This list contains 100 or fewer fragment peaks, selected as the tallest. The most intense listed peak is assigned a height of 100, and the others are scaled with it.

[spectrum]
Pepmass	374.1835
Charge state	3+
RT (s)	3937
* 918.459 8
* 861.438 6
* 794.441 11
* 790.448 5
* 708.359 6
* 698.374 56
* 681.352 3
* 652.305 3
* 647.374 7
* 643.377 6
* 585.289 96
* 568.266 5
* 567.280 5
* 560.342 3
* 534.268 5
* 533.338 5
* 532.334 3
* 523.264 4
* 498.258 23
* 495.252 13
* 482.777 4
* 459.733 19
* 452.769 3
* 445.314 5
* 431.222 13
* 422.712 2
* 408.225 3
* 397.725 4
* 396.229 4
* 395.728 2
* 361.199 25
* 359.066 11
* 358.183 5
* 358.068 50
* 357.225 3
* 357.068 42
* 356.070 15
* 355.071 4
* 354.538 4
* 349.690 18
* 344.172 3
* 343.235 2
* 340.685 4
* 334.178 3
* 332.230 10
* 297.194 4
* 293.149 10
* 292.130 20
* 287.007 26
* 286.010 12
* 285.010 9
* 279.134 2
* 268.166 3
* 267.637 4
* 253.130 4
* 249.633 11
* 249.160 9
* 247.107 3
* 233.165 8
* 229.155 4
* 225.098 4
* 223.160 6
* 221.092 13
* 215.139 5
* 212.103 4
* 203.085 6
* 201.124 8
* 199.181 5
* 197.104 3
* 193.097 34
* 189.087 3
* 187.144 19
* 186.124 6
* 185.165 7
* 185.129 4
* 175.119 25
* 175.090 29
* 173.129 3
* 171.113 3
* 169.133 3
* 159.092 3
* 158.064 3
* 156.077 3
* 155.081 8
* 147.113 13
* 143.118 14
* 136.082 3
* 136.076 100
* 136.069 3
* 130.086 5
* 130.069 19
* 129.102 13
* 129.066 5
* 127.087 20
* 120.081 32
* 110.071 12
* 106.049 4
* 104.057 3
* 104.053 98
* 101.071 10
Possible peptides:
1. MAGYLSHWR (prob. 99%)
Mods: none | Calculated monoisotopic mass: 1119.5284 Da | Mass error: +0.3 ppm | Share of listed intensity explained: 57% | Backbone bonds with an ion: 8 of 8 | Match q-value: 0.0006 | Observed mass: 1119.529 Da | Stretches of unproven order: none
What each peak is: 101.071 (AG-CO internal), 104.053 (M immonium), 110.071 (H immonium), 129.066 (AG internal), 136.076 (Y immonium), 159.092 (W immonium), 173.129 (LS-CO internal), 175.090 (a2), 175.119 (y1), 193.097 (GY-CO internal), 197.104 (SH-CO internal), 201.124 (LS internal), 203.085 (b2), 221.092 (GY internal), 225.098 (SH internal), 249.633 (y3++), 292.130 (AGY internal), 293.149 (y4++), 334.178 (GYL internal), 340.685 (y5-H2O++), 344.172 (y2-NH3), 349.690 (y5++), 361.199 (y2), 422.712 (y6-NH3++), 431.222 (y6++), 459.733 (y7++), 495.252 (y8++), 498.258 (y3), 567.280 (y4-H2O), 568.266 (y4-NH3), 585.289 (y4), 681.352 (y5-NH3), 698.374 (y5), 861.438 (y6), 918.459 (y7)
Likely also present: GPGLFSDIGKK/3 at m/z 373.55, with 147.113 (y1), 155.081 (b2), 212.103 (b3), 332.230 (y3), 445.314 (y4), 560.342 (y5), 647.374 (y6), 794.441 (y7)

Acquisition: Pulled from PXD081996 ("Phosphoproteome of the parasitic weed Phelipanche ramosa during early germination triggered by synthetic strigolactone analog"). Sample conditions: organism: Phelipanche ramosa; material: seeds. Enzyme: trypsin. Acquisition details: instrument Orbitrap Exploris 240, fragmentation HCD.